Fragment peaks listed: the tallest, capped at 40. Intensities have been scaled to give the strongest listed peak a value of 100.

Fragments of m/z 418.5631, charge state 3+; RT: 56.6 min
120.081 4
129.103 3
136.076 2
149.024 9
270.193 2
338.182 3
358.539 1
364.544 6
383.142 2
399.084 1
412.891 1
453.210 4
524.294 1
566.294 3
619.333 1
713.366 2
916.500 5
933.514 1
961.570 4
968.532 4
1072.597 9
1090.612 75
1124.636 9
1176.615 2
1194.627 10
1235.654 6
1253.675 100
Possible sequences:
- ERVRFLDRY, 0.99
Modifications: none; Elemental formula: C56H88N18O15; Theoretical neutral mass: 1252.6677 Da; Bond coverage: 7 of 8; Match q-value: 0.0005; Source protein: HLA class II histocompatibility antigen, DRB1 beta chain (HLA-DRB1, P01911); Residues: 51-59; Precursor neutral mass: 1252.667 Da
Assignments:
immonium F 120.08
immonium Y 136.08
y_2 338.18
parent-17^3+ 412.89
y_3 453.21
b_4-17 524.29
y_4 566.29
y_5 713.37
b_7 916.50
y_7 968.53
b_8 1072.60
y_8 1124.64
parent 1253.68

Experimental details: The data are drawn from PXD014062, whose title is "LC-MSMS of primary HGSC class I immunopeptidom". Species of origin: Homo sapiens. Recorded for this sample: material: ovarian tumor tissue; clinical group: high-grade serous ovarian carcinoma; extract: MHC class I immunoprecipitated peptides (W6/32). Digestion protocol: none (no protease). Source instrument: Q Exactive HF.